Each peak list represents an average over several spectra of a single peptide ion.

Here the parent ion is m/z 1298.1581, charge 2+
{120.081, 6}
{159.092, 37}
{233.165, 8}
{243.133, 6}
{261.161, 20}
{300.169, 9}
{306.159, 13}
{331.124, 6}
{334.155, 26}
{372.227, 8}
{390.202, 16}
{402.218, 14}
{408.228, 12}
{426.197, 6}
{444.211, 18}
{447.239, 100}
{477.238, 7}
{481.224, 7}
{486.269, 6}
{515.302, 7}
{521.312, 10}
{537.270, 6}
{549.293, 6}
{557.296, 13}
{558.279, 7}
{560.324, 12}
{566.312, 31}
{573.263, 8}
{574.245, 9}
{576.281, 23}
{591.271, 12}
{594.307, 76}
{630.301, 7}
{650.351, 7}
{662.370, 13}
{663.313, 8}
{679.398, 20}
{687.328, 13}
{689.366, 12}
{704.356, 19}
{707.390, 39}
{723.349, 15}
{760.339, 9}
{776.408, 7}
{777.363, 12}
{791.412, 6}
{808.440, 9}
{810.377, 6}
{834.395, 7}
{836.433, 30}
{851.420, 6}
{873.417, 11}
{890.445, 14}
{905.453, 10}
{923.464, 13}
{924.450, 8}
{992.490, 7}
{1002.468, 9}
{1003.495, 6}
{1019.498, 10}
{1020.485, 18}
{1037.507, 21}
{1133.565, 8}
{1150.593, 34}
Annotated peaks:
y3+ 372.227
y4+ 486.269
y18-H2O++ 992.490
b6-H2O+ 689.366
F immonium 120.081
Putative peptide: FGQNFLN[Deamidated]DQFVIDSIVSAINPQK
Match probability: 30%
Other contenders: FGQN[Deamidated]FLNDQFVIDSIVSAINPQK (30%); LLYAITPRFAPTSSPEQM[Oxidation]AMAQR (15%)

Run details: The material is from Escherichia coli. The technique used to fragment the peptides was HCD.